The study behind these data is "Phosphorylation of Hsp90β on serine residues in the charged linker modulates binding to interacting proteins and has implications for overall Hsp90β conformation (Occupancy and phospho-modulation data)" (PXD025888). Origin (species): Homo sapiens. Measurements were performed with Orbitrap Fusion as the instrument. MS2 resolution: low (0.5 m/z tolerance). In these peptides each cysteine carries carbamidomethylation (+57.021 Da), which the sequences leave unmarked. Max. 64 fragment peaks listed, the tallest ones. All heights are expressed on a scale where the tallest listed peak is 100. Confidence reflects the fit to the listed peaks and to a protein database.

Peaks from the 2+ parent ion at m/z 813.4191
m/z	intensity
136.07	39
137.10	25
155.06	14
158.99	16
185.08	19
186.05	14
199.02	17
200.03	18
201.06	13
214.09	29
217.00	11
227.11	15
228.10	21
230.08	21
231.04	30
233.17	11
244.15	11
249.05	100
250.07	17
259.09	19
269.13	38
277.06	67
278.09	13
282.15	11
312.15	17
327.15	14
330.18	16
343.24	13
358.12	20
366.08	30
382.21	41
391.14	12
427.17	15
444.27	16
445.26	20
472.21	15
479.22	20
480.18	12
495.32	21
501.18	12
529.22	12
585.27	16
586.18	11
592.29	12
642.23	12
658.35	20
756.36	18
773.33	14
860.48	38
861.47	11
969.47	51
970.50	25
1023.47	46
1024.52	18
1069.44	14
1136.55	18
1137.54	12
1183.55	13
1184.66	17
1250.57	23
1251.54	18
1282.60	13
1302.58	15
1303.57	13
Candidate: EFVNLYSDYILNK[+8.0142]
Assignment confidence: 99%
Alternative assignments: none
Chemical formula: C70[13C]6H112N14[15N]2O23
Theoretical neutral mass: 1624.8228 Da
Mass error: +0.5 ppm
Share of listed intensity explained: 47%
Backbone bonds with an ion: 11 of 12
Precursor neutral mass: 1624.824 Da
Order not shown by the fragments: E1-F2
Ion assignments:
136.07: Imm-Y
155.06: y(1)
249.05: a(2)
259.09: b(2)-H2O
269.13: y(2)
277.06: b(2)
358.12: b(3)-H2O
382.21: y(3)
472.21: b(4)-H2O
495.32: y(4)
585.27: b(5)-H2O
658.35: y(5)
756.36: y(6)-NH3
773.33: y(6)
860.48: y(7)
861.47: y(7) iso1
1023.47: y(8)
1024.52: y(8) iso1
1136.55: y(9)
1137.54: y(9) iso1
1250.57: y(10)
1251.54: y(10) iso1